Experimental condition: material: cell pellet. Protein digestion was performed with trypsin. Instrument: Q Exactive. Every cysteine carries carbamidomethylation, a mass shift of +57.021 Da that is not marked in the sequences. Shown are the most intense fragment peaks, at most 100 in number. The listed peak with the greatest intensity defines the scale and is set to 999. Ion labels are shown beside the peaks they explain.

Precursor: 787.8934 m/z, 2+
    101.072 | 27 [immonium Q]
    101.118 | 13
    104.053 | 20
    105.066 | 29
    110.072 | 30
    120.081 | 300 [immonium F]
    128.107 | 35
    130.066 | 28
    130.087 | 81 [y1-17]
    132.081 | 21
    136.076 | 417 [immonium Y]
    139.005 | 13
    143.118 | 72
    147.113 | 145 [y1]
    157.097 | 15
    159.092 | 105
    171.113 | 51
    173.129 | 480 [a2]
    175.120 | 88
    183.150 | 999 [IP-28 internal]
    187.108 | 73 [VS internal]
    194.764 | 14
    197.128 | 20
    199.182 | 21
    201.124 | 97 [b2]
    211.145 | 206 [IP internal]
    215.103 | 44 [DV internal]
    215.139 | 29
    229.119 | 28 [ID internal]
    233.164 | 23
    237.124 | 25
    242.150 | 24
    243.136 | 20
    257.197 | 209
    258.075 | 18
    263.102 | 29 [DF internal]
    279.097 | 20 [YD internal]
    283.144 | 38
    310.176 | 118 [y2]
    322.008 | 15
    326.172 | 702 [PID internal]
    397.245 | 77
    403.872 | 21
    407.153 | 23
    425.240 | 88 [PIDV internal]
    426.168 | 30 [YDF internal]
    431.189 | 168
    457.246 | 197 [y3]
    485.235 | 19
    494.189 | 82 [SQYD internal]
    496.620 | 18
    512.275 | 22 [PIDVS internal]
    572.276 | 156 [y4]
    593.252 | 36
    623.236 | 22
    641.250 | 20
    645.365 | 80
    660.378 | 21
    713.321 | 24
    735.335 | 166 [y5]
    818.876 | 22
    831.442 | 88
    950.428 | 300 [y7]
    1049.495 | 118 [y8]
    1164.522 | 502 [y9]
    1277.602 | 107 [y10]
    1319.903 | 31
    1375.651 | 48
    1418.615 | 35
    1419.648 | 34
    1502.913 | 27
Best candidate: SIPIDVSQYDFYK [confident, 99%]
Chemical formula: C74H107N15O23
Calculated monoisotopic mass: 1573.7664 Da
Precursor mass error: +3.7 ppm
Protein: Large ribosomal subunit protein bL25 (rplY, A0A0B7GS07)
Measured neutral mass: 1573.772 Da
Residues the ladder does not order: S1-I2, S7-Q8